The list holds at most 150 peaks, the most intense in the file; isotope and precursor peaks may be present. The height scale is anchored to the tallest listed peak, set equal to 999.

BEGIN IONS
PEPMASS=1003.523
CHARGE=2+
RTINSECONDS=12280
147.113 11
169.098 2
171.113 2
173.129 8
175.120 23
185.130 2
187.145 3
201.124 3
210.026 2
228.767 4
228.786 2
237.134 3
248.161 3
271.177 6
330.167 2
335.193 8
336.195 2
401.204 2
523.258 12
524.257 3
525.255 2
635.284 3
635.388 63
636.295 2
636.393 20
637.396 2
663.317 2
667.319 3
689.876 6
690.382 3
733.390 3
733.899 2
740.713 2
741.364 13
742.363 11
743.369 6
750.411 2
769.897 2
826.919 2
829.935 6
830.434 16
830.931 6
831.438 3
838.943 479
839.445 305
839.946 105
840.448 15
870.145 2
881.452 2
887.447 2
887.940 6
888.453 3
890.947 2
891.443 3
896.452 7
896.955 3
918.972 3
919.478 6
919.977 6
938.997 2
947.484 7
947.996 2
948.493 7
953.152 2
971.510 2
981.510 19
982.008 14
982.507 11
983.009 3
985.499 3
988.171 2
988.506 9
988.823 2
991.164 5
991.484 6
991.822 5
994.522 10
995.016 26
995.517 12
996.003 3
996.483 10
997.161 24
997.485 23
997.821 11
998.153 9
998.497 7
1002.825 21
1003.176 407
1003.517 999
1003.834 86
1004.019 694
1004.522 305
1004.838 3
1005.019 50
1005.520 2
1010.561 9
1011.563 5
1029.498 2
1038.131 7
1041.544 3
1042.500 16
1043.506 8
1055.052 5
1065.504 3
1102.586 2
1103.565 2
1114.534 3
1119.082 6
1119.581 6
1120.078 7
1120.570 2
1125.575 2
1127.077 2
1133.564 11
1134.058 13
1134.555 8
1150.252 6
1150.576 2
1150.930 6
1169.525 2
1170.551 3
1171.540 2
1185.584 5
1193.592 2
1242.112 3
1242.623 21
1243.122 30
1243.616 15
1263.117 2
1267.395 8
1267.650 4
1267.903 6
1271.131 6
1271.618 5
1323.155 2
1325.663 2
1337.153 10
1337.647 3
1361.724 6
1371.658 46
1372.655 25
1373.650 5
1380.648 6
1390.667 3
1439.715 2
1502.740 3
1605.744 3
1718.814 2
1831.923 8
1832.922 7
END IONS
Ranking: {"TLDPNSPRDFIDSFLIR": 0.90}
Intensity explained: 75%
Measured neutral mass: 2005.031 Da
Interpreted peaks:
175.120  y1
635.388  y5
750.411  y6
1010.561  y8
689.876  y11++
733.390  y12++
838.943  y14++
896.452  y15++
330.167  b3
881.452  b8
996.483  b9
1371.658  b12
1605.744  b14
1831.923  b16
271.177  y2-NH3
1361.724  y11-NH3
829.935  y14-H2O++
830.434  y14-NH3++
887.447  y15-H2O++
887.940  y15-NH3++
523.258  b5-H2O
187.145  a2
994.522  prec-H2O++
995.016  prec-NH3++
1003.517  prec++
667.319  PNSPRD internal
524.257  b5-H2O 13C
636.393  y5 13C
637.396  y5 13C2
690.382  y11++ 13C
830.931  y14-NH3++ 13C
831.438  y14-NH3++ 13C2
839.445  y14++ 13C
839.946  y14++ 13C2
840.448  y14++ 13C3
896.955  y15++ 13C
995.517  prec-NH3++ 13C
1004.019  prec++ 13C
1004.522  prec++ 13C2
1005.019  prec++ 13C3
1011.563  y8 13C
1372.655  b12 13C
1373.650  b12 13C2
1832.922  b16 13C

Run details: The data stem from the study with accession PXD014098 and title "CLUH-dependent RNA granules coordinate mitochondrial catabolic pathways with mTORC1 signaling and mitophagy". The analysed material came from Mus musculus. The sample: material: primary hepatocytes; genotype: liver-specific Cluh knockout. The peptides result from digestion with trypsin. Spectra were recorded on Q Exactive using HCD fragmentation.